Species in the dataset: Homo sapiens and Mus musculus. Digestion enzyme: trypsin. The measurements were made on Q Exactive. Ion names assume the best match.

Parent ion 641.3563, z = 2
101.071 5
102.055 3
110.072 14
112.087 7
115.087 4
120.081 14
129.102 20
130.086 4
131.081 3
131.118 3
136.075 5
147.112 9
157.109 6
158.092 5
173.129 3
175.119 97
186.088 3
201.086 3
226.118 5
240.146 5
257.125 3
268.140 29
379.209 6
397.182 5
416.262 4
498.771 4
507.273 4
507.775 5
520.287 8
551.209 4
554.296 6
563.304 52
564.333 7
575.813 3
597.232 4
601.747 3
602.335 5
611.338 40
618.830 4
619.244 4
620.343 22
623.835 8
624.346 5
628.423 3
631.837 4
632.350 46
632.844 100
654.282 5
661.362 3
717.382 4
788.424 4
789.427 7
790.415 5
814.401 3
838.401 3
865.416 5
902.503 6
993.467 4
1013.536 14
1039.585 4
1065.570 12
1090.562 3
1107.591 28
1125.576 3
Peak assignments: 632.844 (precursor-NH3^2+), 175.119 (y1), 632.350 (precursor-H2O^2+), 268.140 (b2), 1107.591 (b9), 112.087 (immonium R-NH3), 157.109 (y1-H2O), 554.296 (b9^2+), 158.092 (y1-NH3), 101.071 (immonium Q), 240.146 (a2), 654.282 (b5), 397.182 (b3), 628.423 (y5), 838.401 (b7), 1090.562 (b9-NH3), 102.055 (immonium E)
Putative IDs:
1) [Gln->pyro-Glu]-QREQEIALRR (confidence 95%)
Chemical formula: C53H92N20O17; Monoisotopic mass: 1280.6949 Da; Bonds covered: 5 of 9; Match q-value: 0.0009; Neutral mass: 1280.698 Da; Order not shown by the fragments: Q1-R2, Q4-E5, I6-A7, L8-R9